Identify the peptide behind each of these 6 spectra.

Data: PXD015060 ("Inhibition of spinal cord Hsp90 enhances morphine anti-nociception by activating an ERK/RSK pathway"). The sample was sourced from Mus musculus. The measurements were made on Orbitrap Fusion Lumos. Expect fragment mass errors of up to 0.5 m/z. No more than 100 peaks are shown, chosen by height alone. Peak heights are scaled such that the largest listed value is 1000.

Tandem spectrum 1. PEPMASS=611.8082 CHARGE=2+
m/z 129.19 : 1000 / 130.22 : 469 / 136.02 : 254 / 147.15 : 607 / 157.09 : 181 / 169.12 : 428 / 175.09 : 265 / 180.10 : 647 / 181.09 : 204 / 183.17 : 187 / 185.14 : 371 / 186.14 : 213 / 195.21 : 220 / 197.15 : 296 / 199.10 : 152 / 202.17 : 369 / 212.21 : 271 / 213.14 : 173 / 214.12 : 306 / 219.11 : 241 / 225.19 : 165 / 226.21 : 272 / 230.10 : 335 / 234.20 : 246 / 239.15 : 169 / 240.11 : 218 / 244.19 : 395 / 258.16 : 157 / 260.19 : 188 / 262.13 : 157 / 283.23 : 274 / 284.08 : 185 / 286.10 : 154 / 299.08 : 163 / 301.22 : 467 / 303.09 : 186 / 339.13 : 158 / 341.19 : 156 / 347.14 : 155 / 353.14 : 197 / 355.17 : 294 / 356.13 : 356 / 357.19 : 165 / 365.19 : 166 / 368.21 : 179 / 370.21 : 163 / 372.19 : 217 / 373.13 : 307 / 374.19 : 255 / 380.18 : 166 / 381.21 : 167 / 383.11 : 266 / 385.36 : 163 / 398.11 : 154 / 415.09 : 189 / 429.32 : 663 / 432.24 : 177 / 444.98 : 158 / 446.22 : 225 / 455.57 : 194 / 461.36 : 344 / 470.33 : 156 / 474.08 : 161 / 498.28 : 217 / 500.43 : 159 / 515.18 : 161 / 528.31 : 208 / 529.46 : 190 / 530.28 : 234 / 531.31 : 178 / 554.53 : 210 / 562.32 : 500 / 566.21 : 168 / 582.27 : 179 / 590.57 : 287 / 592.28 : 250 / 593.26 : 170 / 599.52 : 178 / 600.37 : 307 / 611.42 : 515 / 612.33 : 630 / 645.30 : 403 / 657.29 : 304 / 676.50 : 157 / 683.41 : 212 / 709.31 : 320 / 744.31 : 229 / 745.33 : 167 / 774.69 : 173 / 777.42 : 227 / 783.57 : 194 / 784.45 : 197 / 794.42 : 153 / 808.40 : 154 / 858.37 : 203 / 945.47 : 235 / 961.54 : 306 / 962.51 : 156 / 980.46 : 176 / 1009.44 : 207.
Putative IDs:
#1 VNSNVM[Oxidation]TSNLK 99%
Modifications: oxidation on M6; Share of listed intensity explained: 23%
Assigned peaks: y(1)-H2O at 129.19, y(1) at 147.15, b(2)-NH3 at 197.15, b(2) at 214.12, y(2) at 260.19, b(3)-H2O at 283.23, b(3) at 301.22, y(6) 2+ at 355.17, b(4)-NH3 at 398.11, b(4) at 415.09, y(4) at 461.36, y(5) at 562.32, y(6) at 709.31, b(7)-H2O at 744.31, y(7) at 808.40, b(9)-H2O at 945.47, y(9) at 1009.44

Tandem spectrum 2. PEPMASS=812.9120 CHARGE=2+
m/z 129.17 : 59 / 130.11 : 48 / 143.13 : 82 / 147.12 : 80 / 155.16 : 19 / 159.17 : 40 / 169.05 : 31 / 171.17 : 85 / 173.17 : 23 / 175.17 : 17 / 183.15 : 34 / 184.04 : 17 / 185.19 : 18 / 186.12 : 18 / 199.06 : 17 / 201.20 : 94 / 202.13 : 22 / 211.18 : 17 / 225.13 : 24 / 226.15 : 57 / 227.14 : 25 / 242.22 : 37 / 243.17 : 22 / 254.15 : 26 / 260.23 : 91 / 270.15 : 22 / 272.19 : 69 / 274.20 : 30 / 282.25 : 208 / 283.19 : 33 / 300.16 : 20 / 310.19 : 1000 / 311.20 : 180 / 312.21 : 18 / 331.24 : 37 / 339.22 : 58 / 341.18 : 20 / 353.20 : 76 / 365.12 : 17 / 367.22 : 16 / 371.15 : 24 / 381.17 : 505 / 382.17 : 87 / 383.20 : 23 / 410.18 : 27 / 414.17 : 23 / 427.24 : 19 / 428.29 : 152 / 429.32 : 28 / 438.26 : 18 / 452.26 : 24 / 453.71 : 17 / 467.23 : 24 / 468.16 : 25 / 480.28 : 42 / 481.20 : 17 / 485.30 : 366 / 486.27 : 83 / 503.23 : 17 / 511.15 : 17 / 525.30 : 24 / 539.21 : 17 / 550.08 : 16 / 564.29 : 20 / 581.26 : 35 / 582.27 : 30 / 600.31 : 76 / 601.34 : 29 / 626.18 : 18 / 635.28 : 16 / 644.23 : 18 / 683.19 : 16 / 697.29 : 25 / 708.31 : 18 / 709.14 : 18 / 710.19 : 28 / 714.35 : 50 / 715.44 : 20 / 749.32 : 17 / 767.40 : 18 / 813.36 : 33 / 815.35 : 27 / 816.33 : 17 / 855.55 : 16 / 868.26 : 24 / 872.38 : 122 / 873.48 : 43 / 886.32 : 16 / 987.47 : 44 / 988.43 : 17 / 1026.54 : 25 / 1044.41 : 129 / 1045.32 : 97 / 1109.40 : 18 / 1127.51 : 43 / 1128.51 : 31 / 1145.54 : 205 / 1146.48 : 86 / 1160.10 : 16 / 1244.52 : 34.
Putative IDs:
#1 [Ammonia-loss]-QVVAVTGDGTNDGPALK 99%
Modifications: ammonia loss on the N-terminus; Share of listed intensity explained: 70%
Assigned peaks: y(1)-H2O at 129.17, y(1) at 147.12, a(2) at 183.15, y(2)-H2O at 242.22, y(2) at 260.23, a(3) at 282.25, b(3) at 310.19, y(3) at 331.24, a(4) at 353.20, b(4) at 381.17, b(4) 13C at 382.17, y(4)-H2O at 410.18, y(4) at 428.29, y(4) 13C at 429.32, a(5) at 452.26, y(5)-H2O at 467.23, b(5) at 480.28, b(5) 13C at 481.20, y(5) at 485.30, y(5) 13C at 486.27, b(6)-NH3 at 564.29, b(6) at 581.26, y(6) at 600.31, y(6) 13C at 601.34, y(7)-NH3 at 697.29, y(7) at 714.35, y(7) 13C at 715.44, y(8) at 815.35, y(8) 13C at 816.33, y(9) at 872.38, y(9) 13C at 873.48, y(10) at 987.47, y(10) 13C at 988.43, y(11)-H2O at 1026.54, y(11) at 1044.41, y(11) 13C at 1045.32, y(12)-H2O at 1127.51, y(12) at 1145.54, y(12) 13C at 1146.48, y(13) at 1244.52

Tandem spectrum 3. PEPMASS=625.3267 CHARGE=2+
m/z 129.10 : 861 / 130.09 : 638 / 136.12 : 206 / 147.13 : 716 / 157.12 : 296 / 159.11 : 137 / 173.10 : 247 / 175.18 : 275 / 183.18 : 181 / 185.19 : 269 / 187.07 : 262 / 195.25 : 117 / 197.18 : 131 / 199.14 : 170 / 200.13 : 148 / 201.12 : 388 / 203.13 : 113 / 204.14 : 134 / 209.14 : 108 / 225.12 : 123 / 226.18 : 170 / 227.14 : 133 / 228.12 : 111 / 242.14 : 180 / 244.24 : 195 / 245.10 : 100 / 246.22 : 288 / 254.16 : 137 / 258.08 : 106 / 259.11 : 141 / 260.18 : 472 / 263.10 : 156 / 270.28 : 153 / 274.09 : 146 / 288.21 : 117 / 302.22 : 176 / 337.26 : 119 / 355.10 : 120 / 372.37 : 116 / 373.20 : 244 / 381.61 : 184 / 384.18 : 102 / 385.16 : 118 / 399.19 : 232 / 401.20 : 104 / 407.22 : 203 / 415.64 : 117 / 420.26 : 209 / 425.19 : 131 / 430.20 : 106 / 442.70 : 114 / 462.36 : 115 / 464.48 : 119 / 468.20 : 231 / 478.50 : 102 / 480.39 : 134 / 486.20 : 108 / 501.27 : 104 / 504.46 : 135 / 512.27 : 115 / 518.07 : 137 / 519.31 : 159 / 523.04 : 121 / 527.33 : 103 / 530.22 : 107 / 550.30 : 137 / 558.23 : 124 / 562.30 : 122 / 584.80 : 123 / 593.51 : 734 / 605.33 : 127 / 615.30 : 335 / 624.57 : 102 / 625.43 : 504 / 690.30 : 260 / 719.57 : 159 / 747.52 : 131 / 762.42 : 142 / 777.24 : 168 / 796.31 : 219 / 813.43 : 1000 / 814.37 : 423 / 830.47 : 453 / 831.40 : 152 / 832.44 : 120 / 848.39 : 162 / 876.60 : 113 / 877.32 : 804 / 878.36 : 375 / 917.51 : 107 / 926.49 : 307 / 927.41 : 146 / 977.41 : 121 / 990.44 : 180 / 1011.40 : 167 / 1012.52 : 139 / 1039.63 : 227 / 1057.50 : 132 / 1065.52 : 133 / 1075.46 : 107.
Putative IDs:
#1 RLESEM[Oxidation]DILK 99%
Modifications: oxidation on M6; Share of listed intensity explained: 23%
Assigned peaks: a(1) at 129.10, y(1) at 147.13, a(2) or y(2)-H2O at 242.14, y(2) at 260.18, b(2) at 270.28, y(3) at 373.20, b(3) at 399.19, b(4)-H2O at 468.20, b(4) at 486.20, b(5) at 615.30, b(7) at 877.32, b(7) 13C at 878.36, b(8) at 990.44

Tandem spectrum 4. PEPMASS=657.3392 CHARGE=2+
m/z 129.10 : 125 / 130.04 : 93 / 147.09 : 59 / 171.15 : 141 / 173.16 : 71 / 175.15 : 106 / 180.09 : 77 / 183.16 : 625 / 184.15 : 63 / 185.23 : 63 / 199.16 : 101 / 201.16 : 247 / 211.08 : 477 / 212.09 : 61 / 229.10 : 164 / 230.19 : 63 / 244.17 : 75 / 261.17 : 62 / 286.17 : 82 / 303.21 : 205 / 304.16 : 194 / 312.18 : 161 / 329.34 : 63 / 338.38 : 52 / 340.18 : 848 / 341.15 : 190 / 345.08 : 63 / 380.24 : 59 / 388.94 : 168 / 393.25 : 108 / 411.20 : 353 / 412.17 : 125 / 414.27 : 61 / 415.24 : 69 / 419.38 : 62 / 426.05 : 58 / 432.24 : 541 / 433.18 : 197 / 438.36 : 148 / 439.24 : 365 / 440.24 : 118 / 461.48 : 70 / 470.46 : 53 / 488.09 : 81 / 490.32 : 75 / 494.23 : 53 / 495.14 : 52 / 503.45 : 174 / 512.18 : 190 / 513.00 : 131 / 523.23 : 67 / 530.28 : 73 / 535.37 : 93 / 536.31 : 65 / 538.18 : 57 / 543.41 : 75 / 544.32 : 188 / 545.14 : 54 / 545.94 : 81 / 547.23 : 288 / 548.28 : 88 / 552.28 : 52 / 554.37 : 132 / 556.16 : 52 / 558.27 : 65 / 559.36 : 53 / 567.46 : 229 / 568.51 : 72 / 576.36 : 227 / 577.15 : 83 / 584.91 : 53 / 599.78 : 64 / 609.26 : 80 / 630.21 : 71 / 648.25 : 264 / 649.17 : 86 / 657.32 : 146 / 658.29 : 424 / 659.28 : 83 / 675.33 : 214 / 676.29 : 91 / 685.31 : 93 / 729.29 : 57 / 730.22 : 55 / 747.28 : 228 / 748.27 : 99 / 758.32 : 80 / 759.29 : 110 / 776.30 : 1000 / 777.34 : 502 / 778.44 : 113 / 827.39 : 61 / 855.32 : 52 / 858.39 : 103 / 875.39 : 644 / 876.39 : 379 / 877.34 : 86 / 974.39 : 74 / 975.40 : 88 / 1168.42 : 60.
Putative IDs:
#1 [Ammonia-loss]-QVEVVTQDERK 99%
Modifications: ammonia loss on the N-terminus; Share of listed intensity explained: 55%
Assigned peaks: y(1)-H2O at 129.10, y(1) at 147.09, a(2) at 183.16, b(2) at 211.08, y(2)-NH3 at 286.17, y(2) at 303.21, a(3) at 312.18, b(3) at 340.18, y(6) 2+ at 388.94, a(4) at 411.20, y(3)-H2O at 414.27, y(3)-NH3 at 415.24, y(3) at 432.24, y(3) 13C at 433.18, y(7) 2+ at 438.36, b(4) at 439.24, b(4) 13C at 440.24, y(4)-NH3 at 530.28, b(5) at 538.18, y(4) at 547.23, y(4) 13C at 548.28, y(9) 2+ at 552.28, parent-H2O 2+ at 648.25, y(5) at 675.33, y(5) 13C at 676.29, y(6)-H2O at 758.32, y(6) at 776.30, y(6) 13C at 777.34, y(7)-NH3 at 858.39, y(7) at 875.39, y(7) 13C at 876.39

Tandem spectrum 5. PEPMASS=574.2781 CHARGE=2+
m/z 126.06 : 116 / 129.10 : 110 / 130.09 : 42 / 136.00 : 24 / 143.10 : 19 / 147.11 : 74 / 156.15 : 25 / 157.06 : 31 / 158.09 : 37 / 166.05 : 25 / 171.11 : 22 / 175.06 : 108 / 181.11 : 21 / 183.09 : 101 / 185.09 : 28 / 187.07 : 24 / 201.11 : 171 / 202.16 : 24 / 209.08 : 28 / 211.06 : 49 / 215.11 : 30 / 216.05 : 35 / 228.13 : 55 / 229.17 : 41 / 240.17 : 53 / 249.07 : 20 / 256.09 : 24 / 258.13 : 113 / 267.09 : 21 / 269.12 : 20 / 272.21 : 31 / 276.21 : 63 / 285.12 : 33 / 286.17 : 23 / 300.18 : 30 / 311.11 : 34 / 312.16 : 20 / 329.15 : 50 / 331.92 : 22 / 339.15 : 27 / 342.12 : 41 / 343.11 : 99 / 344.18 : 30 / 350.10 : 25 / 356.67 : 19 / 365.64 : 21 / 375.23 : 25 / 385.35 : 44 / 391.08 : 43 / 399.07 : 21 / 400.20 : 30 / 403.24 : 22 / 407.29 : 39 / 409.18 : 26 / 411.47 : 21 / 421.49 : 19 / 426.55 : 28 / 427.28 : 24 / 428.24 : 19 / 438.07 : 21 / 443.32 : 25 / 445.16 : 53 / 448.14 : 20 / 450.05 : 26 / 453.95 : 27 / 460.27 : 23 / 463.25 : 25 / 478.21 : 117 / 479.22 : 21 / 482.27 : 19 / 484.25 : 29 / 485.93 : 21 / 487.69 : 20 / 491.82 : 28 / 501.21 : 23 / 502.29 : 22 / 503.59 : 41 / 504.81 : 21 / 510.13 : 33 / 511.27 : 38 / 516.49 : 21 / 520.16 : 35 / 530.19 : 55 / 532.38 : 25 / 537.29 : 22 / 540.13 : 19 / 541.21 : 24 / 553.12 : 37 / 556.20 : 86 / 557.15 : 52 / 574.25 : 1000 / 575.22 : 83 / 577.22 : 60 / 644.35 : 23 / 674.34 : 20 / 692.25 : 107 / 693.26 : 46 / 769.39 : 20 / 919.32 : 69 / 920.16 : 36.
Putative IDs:
#1 EVGK[Acetyl]DVSDEK 99%
Modifications: acetylation on K4; Share of listed intensity explained: 22%
Assigned peaks: y(1)-H2O at 129.10, y(1) at 147.11, a(2) at 201.11, b(2)-H2O at 211.06, a(3) at 258.13, y(2) at 276.21, y(3) at 391.08, y(4) at 478.21, y(4) 13C at 479.22, y(5) at 577.22, y(6) at 692.25, y(6) 13C at 693.26, y(8) at 919.32, y(8) 13C at 920.16

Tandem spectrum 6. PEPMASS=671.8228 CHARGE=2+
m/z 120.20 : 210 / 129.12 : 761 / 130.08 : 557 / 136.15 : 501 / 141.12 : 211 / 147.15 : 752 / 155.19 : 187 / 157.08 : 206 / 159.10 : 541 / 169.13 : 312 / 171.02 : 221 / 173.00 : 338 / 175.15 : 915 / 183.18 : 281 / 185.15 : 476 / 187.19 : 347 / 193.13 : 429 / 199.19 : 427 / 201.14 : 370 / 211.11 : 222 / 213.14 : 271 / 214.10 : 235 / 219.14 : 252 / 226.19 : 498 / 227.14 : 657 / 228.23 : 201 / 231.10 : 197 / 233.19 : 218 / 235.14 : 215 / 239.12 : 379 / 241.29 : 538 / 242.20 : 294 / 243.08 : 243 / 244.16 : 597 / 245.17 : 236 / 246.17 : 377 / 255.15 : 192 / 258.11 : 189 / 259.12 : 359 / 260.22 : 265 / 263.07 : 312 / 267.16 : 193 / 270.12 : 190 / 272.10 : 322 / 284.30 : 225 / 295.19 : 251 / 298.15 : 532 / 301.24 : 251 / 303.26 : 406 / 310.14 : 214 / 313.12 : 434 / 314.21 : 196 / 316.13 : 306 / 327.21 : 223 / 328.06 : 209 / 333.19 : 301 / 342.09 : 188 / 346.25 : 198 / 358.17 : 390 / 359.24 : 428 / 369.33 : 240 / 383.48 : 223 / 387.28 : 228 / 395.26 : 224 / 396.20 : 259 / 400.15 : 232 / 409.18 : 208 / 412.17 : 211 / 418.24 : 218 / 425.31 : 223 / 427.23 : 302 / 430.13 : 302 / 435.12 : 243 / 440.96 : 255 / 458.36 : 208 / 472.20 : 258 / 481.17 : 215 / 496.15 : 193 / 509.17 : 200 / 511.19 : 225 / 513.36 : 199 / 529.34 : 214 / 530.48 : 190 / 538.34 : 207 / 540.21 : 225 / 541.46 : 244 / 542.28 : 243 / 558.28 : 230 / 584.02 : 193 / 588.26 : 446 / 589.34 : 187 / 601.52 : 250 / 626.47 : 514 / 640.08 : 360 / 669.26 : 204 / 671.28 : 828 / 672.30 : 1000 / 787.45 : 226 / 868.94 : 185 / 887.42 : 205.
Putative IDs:
#1 [Ammonia-loss]-QGEEEDAEIIVK 99%
Modifications: ammonia loss on the N-terminus; Share of listed intensity explained: 14%
Assigned peaks: y(1)-H2O at 129.12, a(2) at 141.12, y(1) at 147.15, b(2) at 169.13, y(2) at 246.17, a(3) at 270.12, b(3) at 298.15, y(3) at 359.24, b(4)-H2O at 409.18, b(4) at 427.23, y(5) at 601.52, y(7) at 787.45